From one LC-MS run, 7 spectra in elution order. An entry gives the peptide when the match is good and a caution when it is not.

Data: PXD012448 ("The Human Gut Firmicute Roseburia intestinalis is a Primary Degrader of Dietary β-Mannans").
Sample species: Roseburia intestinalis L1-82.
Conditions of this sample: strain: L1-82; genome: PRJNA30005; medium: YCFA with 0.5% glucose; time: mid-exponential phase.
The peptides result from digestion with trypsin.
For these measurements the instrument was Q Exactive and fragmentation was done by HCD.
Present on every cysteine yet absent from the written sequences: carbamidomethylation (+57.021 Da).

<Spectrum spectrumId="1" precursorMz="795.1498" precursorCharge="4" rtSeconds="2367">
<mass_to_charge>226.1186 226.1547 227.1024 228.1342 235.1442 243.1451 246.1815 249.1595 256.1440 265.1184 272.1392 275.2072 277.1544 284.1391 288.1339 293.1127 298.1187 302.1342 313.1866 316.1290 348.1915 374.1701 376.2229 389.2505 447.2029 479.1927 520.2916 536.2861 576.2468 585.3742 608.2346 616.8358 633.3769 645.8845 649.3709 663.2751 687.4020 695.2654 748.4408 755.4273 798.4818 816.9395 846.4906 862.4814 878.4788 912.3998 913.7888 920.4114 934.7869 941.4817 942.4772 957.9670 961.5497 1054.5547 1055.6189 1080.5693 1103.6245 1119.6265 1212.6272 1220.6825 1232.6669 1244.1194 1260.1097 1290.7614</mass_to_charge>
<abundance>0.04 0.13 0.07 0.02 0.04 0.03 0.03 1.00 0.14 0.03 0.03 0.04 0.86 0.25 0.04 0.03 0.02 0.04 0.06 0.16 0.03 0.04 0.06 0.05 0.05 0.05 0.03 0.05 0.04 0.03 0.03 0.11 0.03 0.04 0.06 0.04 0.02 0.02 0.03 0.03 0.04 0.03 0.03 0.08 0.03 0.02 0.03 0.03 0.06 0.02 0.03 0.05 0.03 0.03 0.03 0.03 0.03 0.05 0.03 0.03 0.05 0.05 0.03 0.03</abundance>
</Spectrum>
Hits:
1. LYVPWYESPKPEFTGM[Dioxidation]TGTVNVLM[Oxidation]NKK [medium, 70%]
2. LYVPW[Dioxidation]YESPKPEFTGMTGTVNVLM[Oxidation]NKK [very low, 10%]
The fragments leave the site open.
Ions assigned (top candidate): int(PK) = 226.1547; int(PE) = 227.1024; int(NK) = 243.1451; a(2) = 249.1595; int(PW-CO) = 256.1440; int(YE-CO) = 265.1184; y(2) = 275.2072; b(2) = 277.1544; int(PW) = 284.1391; int(YE) = 293.1127; int(SPK) = 313.1866; int(PEF) = 374.1701; b(3) = 376.2229; y(3) = 389.2505; int(PWY) = 447.2029; int(WYE) = 479.1927; y(4) = 536.2861; int(PWYE) = 576.2468; y(5)-CH4SO = 585.3742; y(5) = 649.3709; int(PWYES) = 663.2751; int(PEFTGM[Dioxidation]) = 695.2654; y(6) = 748.4408; y(7)-CH4SO = 798.4818; y(7) = 862.4814; y(24)+++ = 934.7869; y(17)++ = 957.9670; y(8) = 961.5497; y(10)-CH4SO = 1055.6189; y(10) = 1119.6265; y(22)++ = 1260.1097

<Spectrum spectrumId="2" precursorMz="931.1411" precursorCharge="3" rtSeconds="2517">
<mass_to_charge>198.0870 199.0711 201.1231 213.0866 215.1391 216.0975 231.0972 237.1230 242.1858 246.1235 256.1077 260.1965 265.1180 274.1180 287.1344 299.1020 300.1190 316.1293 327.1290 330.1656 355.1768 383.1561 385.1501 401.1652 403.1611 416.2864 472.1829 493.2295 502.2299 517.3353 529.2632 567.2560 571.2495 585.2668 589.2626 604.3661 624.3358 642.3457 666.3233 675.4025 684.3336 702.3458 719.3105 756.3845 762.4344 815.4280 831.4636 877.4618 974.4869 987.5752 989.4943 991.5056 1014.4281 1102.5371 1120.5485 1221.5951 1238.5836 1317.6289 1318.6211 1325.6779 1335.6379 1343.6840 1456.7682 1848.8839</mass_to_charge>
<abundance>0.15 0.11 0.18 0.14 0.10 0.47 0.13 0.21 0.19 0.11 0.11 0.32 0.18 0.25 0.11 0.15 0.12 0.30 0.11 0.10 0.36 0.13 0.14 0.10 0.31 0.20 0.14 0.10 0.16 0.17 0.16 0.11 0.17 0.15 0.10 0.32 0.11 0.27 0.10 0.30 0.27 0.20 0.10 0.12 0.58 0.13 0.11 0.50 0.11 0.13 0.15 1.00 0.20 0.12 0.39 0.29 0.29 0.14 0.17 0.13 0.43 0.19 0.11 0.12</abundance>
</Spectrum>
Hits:
1. VSWESIIKPDSTINTENN[Deamidated]SASTGVIK [fairly high, 95%]
Formula: C120H195N31O45
Monoisotopic mass: 2790.3923 Da
Bonds covered: 17 of 25
Ions assigned: int(NT-H2O) = 198.0870; int(SI) = 201.1231; int(PD) = 213.0866; int(TI) = 215.1391; int(NT) = 216.0975; int(TE) = 231.0972; y(2)-H2O = 242.1858; int(SW-CO) = 246.1235; int(SW-H2O) = 256.1077; y(2) = 260.1965; int(SW) = 274.1180; int(PDS) = 300.1190; int(WE) = 316.1293; int(ESI) = 330.1656; b(3)-H2O = 355.1768; int(SWE-H2O) = 385.1501; int(PDST) = 401.1652; int(SWE) = 403.1611; y(4) = 416.2864; b(4) = 502.2299; y(5) = 517.3353; b(5)-H2O = 571.2495; b(5) = 589.2626; y(6) = 604.3661; y(7) = 675.4025; b(6)-H2O = 684.3336; b(6) = 702.3458; y(8) = 762.4344; b(7) = 815.4280; y(9) = 877.4618; y(10)-NH3 = 974.4869; y(10) = 991.5056; y(11)-H2O = 1102.5371; y(11) = 1120.5485; y(12) = 1221.5951; y(13)-H2O = 1317.6289; y(13)-NH3 = 1318.6211; b(12)-H2O = 1325.6779; y(13) = 1335.6379; b(12) = 1343.6840; b(13) = 1456.7682; y(18) = 1848.8839

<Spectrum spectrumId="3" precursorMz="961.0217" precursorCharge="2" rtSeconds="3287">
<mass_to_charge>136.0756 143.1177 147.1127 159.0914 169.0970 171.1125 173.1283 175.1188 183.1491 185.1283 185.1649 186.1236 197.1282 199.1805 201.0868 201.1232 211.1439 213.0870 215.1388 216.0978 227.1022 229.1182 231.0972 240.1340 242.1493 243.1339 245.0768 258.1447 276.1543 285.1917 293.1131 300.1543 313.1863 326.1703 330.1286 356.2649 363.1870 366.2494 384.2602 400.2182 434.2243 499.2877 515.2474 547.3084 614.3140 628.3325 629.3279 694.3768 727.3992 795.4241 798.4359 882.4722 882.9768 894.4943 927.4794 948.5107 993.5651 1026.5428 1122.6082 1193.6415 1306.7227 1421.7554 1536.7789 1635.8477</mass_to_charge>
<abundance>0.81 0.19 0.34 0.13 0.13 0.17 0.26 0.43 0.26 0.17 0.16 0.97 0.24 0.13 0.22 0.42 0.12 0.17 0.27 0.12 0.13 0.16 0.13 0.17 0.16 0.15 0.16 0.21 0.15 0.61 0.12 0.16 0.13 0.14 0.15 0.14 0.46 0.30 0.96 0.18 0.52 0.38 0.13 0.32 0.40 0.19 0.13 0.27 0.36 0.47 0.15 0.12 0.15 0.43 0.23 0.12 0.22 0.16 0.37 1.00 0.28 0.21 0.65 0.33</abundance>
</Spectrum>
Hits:
1. VGKVDDIAEVVTFLASEK as its M+1 isotope [high, 99%]
Formula: C86H142N20O29
Monoisotopic mass: 1919.0252 Da
Bonds covered: 16 of 17
Ions assigned: y(1) = 147.1127; int(VT-CO) = 173.1283; int(IA) = 185.1283; int(GK) = 186.1236; int(AE) = 201.0868; int(VT) = 201.1232; int(DI) = 229.1182; y(2)-H2O = 258.1447; y(2) = 276.1543; b(3) = 285.1917; int(DIA) = 300.1543; int(VDD) = 330.1286; a(4) = 356.2649; y(3) = 363.1870; b(4)-H2O = 366.2494; b(4) = 384.2602; int(GKVD) = 400.2182; y(4) = 434.2243; b(5) = 499.2877; y(5) = 547.3084; b(6) = 614.3140; y(6) = 694.3768; b(7) = 727.3992; y(7) = 795.4241; b(8) = 798.4359; y(16)++ = 882.4722; y(16)++ isotope = 882.9768; y(8) = 894.4943; b(9) = 927.4794; y(9) = 993.5651; b(10) = 1026.5428; y(10) = 1122.6082; y(11) = 1193.6415; y(12) = 1306.7227; y(13) = 1421.7554; y(14) = 1536.7789; y(15) = 1635.8477

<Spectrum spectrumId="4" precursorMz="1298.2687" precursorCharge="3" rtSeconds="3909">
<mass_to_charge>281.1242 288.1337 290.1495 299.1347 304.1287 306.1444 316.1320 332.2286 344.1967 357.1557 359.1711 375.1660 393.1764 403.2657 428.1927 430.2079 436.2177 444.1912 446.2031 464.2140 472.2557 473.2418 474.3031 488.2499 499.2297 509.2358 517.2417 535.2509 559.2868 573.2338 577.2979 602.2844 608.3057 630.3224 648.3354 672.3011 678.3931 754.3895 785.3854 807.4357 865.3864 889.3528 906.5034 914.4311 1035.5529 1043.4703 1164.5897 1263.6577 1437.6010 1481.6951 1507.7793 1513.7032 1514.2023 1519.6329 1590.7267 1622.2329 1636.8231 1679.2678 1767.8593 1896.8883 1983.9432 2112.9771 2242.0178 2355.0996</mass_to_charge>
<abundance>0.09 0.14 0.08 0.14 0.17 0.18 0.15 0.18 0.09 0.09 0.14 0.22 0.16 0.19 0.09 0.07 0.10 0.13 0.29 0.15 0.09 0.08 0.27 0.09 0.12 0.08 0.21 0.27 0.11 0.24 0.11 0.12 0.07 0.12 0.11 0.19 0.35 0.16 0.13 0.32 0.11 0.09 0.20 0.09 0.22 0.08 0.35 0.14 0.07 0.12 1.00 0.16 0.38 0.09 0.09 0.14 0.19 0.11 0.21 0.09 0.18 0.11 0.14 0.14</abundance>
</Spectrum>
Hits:
1. AASSFALGCPAM[Oxidation]GAEVLEESEMEPFVEEVEGFAAGKK as its M+2 isotope [high, 99%]
Formula: C169H260N40O59S3
Monoisotopic mass: 3889.7736 Da
Bonds covered: 22 of 36
Ions assigned: int(SFA-H2O) = 288.1337; int(FAA) = 290.1495; b(4)-H2O = 299.1347; int(SFA) = 306.1444; int(PAM[Oxidation]) = 316.1320; y(3) = 332.2286; int(PFV) = 344.1967; int(ASSF) = 393.1764; y(4) = 403.2657; int(LGCP) = 428.1927; a(5) = 436.2177; int(PAM[Oxidation]GA) = 444.1912; b(5)-H2O = 446.2031; b(5) = 464.2140; int(EPFV) = 473.2418; y(5) = 474.3031; b(6)-H2O = 517.2417; b(6) = 535.2509; int(PAM[Oxidation]GAE) = 573.2338; int(PFVEE) = 602.2844; b(7)-H2O = 630.3224; b(7) = 648.3354; y(7) = 678.3931; y(14)++ = 754.3895; y(8) = 807.4357; b(9) = 865.3864; y(9) = 906.5034; y(10) = 1035.5529; y(11) = 1164.5897; y(12) = 1263.6577; b(15) = 1437.6010; y(28)-CH4SO++ = 1481.6951; y(14) = 1507.7793; y(28)++ = 1513.7032; y(28)++ isotope = 1514.2023; y(30)++ = 1622.2329; y(15) = 1636.8231; y(16) = 1767.8593; y(17) = 1896.8883; y(18) = 1983.9432; y(19) = 2112.9771; y(20) = 2242.0178; y(21) = 2355.0996

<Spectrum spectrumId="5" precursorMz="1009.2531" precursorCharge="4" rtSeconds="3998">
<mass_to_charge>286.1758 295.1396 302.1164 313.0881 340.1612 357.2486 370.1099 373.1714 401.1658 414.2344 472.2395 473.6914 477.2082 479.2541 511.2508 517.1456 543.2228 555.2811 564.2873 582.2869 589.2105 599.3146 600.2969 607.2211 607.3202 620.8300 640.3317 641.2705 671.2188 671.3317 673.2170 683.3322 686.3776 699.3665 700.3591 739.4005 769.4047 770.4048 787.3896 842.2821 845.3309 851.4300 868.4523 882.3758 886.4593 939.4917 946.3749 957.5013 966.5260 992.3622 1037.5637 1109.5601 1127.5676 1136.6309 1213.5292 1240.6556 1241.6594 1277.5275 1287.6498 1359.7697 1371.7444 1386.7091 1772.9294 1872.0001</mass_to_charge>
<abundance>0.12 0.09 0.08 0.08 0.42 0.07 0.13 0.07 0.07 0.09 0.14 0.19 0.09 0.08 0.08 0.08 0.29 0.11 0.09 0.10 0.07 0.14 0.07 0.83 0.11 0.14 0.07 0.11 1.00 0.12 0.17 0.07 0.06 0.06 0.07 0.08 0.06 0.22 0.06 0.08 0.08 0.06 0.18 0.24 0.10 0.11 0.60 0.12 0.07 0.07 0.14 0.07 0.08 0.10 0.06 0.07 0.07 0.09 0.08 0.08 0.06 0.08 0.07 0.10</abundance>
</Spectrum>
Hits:
1. TALQNATSVASTLLTTESVVANIKEDVPAVPAGNPGM[Oxidation]GMM[Dioxidation] [very low, 25%]
2. TALQNATSVASTLLTTESVVANIKEDVPAVPAGNPGM[Oxidation]GM[Dioxidation]M [very low, 15%]
The fragments leave the site open.
Ions assigned (top candidate): b(3) = 286.1758; int(PGM[Oxidation]) = 302.1164; y(2) = 313.0881; int(PAGN) = 340.1612; y(3) = 370.1099; int(KED) = 373.1714; b(4) = 414.2344; int(KEDV) = 472.2395; b(5)-NH3 = 511.2508; y(4) = 517.1456; b(6)-NH3 = 582.2869; b(6) = 599.3146; y(6)-CH4SO = 607.2211; y(6) = 671.2188; b(7)-NH3 = 683.3322; b(7) = 700.3591; b(8) = 787.3896; y(8) = 842.2821; b(9)-H2O = 868.4523; b(9) = 886.4593; b(10)-H2O = 939.4917; y(10)-CH4SO = 946.3749; b(10) = 957.5013; b(12)-H2O = 1127.5676; y(13)-CH4SO = 1213.5292; b(13)-H2O = 1240.6556; b(13)-H2O isotope = 1241.6594; y(13) = 1277.5275; b(14) = 1371.7444

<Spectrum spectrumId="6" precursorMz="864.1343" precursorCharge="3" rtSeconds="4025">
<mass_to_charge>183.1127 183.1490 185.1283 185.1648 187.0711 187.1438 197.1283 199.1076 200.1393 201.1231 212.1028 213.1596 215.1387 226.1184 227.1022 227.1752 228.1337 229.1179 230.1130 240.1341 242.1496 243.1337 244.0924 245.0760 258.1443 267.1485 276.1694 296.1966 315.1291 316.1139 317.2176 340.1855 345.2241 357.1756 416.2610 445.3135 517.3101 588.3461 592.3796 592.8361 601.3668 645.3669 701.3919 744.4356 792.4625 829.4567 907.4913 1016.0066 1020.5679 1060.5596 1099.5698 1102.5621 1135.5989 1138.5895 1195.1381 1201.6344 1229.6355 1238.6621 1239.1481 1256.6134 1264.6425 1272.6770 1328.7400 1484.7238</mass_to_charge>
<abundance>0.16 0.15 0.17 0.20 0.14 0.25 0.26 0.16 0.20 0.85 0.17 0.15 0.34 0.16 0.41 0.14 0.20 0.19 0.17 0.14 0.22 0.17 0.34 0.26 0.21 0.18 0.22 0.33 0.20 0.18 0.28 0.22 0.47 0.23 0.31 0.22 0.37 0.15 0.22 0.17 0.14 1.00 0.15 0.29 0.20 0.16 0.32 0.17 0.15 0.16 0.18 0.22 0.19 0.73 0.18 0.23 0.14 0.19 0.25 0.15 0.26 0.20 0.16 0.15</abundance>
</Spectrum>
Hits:
1. LSIGTENIRDIIEDLDEAFKAVK as its M+1 isotope [high, 99%]
Formula: C114H189N29O39
Monoisotopic mass: 2588.3697 Da
Bonds covered: 12 of 22
Ions assigned: b(2)-H2O = 183.1127; b(2) = 201.1231; int(SIG-H2O) = 240.1341; int(SIG) = 258.1443; b(3)-H2O = 296.1966; int(DEA) = 316.1139; y(3) = 317.2176; int(ENI) = 357.1756; y(4) = 445.3135; y(5) = 592.3796; y(7) = 792.4625; y(8) = 907.4913; y(9) = 1020.5679; b(10) = 1099.5698; y(10) = 1135.5989; y(20)++ = 1138.5895; y(21)++ = 1195.1381; y(22)-H2O++ = 1229.6355; y(22)++ = 1238.6621; y(11) = 1264.6425

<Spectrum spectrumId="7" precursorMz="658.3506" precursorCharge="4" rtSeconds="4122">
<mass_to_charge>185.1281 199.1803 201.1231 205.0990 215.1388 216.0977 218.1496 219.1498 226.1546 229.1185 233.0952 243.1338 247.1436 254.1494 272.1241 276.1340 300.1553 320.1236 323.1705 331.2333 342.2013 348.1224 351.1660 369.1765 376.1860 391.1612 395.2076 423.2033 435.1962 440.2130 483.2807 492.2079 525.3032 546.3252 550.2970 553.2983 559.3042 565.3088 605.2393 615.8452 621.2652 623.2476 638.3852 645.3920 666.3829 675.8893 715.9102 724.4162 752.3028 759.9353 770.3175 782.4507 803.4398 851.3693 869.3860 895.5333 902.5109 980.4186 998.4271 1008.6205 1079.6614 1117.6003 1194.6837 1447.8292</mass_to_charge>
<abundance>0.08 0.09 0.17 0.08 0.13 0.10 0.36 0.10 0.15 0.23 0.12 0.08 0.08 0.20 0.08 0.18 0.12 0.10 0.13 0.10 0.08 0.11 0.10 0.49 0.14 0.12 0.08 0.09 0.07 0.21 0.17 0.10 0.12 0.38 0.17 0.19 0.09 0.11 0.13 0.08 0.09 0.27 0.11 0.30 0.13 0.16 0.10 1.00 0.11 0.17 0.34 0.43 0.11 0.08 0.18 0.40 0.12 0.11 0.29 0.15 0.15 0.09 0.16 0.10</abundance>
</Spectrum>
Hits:
1. MTDFGAFVELAPGVDALLHVSQIAK as its M+1 isotope [high, 99%]
Formula: C120H189N29O35S
Monoisotopic mass: 2628.3622 Da
Bonds covered: 18 of 24
Ions assigned: int(LA) = 185.1281; y(2)-NH3 = 201.1231; a(2) = 205.0990; int(EL-CO) = 215.1388; int(SQ) = 216.0977; y(2) = 218.1496; int(FV-CO) = 219.1498; int(VE) = 229.1185; b(2) = 233.0952; int(EL) = 243.1338; int(FV) = 247.1436; int(PGV) = 254.1494; int(GVD) = 272.1241; int(FGA) = 276.1340; int(DAL) = 300.1553; a(3) = 320.1236; y(3) = 331.2333; int(VEL) = 342.2013; b(3) = 348.1224; int(PGVD) = 369.1765; int(FVE) = 376.1860; int(DFGA) = 391.1612; int(FGAF) = 423.2033; int(PGVDA) = 440.2130; y(14)+++ = 483.2807; y(5) = 546.3252; int(PGVDAL) = 553.2983; b(6)-H2O = 605.2393; b(6) = 623.2476; y(6) = 645.3920; y(13)++ = 675.8893; y(14)-NH3++ = 715.9102; y(14)++ = 724.4162; b(7)-H2O = 752.3028; y(15)++ = 759.9353; b(7) = 770.3175; y(7) = 782.4507; b(8)-H2O = 851.3693; b(8) = 869.3860; y(8) = 895.5333; b(9)-H2O = 980.4186; b(9) = 998.4271; y(9) = 1008.6205; y(10) = 1079.6614; y(11) = 1194.6837; y(14) = 1447.8292